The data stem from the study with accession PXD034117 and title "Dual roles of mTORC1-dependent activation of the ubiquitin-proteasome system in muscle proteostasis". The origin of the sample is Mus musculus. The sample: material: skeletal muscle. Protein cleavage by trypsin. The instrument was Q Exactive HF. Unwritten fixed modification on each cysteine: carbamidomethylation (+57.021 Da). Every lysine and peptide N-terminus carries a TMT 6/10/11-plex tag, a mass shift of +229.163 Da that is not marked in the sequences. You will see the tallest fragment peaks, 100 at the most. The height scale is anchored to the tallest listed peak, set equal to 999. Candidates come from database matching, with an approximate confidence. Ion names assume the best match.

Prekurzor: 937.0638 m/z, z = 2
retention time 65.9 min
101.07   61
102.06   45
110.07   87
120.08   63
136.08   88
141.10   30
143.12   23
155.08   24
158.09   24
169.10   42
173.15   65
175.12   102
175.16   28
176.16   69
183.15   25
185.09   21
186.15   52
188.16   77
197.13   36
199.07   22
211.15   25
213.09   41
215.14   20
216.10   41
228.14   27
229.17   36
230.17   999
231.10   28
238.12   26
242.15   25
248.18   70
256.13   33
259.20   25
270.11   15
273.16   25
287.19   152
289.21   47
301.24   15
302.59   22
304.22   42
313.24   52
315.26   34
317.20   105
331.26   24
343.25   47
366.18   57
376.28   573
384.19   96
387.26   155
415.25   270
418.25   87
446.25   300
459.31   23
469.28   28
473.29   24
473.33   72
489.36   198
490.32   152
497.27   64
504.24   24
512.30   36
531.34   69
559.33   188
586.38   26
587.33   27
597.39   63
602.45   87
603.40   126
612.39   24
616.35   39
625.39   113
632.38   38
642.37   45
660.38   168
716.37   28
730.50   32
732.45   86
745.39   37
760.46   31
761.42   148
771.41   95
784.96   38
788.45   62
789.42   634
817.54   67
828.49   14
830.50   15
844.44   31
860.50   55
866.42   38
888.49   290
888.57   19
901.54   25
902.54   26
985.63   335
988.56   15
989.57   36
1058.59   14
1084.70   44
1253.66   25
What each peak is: 376.28: y1 +K, 489.36: y2 +L, 602.45: y3 +I, 730.50: y4 +Q, 817.54: y5 +S, 888.57: y6 +A, 985.63: y7 +P, 1084.70: y8 +V, 317.20: b1 +S, 446.25: b2 +E, 559.33: b3 +L, 660.38: b4 +T, 789.42: b5 +E, 888.49: b6 +V, 642.37: b4-H2O, 771.41: b5-H2O, 1253.66: b10-H2O, 289.21: a1, 418.25: a2, 531.34: a3, 632.38: a4, 761.42: a5, 860.50: a6, 141.10: int PA-CO, 169.10: int PA, 197.13: int VP, 213.09: int TE-H2O, 215.14: int LT, 216.10: int SQ, 231.10: int TE, 238.12: int PAS-H2O, 242.15: int QI, 256.13: int PAS, 384.19: int PASQ, 497.27: int PASQI, 101.07: Q immonium, 102.06: E immonium, 230.17: whole tag
Match: SELTEVPASQILK (0.99)
Theoretical neutral mass: 1872.0974 Da
Bonds covered: 12 of 12
Precursor neutral mass: 1872.113 Da